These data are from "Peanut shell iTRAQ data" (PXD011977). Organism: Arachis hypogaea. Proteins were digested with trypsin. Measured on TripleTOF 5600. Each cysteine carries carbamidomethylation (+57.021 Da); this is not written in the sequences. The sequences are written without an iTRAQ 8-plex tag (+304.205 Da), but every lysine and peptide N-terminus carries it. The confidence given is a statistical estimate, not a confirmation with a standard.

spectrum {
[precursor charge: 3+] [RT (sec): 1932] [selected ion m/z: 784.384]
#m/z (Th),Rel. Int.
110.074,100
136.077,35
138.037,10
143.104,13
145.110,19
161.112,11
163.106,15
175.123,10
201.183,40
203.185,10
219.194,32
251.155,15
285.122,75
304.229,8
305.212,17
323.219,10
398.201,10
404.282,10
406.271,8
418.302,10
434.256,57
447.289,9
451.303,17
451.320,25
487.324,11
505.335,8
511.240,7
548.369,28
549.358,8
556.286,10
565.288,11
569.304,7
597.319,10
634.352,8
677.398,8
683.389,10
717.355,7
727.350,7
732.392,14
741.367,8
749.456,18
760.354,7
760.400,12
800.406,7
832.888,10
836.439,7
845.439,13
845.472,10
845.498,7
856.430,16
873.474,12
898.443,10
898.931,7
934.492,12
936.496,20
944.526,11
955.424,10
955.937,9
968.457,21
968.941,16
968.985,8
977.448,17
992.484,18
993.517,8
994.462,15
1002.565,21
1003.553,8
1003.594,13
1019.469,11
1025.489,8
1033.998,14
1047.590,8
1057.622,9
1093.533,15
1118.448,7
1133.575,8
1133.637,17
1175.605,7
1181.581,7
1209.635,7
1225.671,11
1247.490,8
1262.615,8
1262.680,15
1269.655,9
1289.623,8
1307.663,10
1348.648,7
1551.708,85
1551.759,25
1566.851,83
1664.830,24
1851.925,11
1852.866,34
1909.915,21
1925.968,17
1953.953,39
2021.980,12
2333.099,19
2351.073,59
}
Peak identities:
110.074: H immonium
1551.708: b9
285.122: y2
434.256: b1
1953.953: b13
136.077: Y immonium
1852.866: b12
1664.830: b10
968.457: b13-H2O++
305.212: whole tag
977.448: b13++
968.941: b13-NH3++
1093.533: b15-H2O++
732.392: a3
1033.998: b14++
873.474: b4
597.319: b2
398.201: y3
1307.663: b7
845.472: a4
898.443: b11++
1289.623: b7-H2O
1025.489: b14-NH3++
1175.605: b6-NH3
800.406: y7
Sequences that fit:
1) EYYLYRDEDIMGTLHE (99%)
Formula: C98[13C]7H155N24[15N]O34S
Calculated mass: 2350.1094 Da
Matched intensity: 38%
Stretches of unproven order: Y3-L4, Y5-D7, E8-D9, H15-E16